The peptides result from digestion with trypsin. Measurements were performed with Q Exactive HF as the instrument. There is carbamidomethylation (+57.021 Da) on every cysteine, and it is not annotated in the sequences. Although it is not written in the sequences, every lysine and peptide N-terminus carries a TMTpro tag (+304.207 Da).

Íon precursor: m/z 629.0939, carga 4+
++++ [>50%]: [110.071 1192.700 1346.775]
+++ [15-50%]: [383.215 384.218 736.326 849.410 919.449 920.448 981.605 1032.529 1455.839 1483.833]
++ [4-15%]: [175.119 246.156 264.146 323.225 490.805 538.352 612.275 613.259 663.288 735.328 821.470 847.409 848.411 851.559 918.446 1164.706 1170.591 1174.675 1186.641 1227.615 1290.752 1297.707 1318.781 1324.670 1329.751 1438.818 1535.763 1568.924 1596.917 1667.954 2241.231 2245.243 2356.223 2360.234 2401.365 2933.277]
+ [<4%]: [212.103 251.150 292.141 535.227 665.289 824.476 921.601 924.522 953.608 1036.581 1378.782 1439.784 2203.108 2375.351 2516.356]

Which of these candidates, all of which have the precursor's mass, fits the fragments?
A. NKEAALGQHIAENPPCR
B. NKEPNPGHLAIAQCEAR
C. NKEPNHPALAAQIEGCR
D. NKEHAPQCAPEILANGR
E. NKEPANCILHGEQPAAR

The answer is B. Series b and y, matched ions: 3 for A, 8 for B, 3 for C, 3 for D and 4 for E.

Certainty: confident
Fragment ions: y1 (175.119); y2 (246.156); y4 (535.227); y5 (663.288); y7 (847.409); y8 (918.446); b2 (851.559); b3^2+ (490.805); b5-17 (1174.675); immonium H (110.071)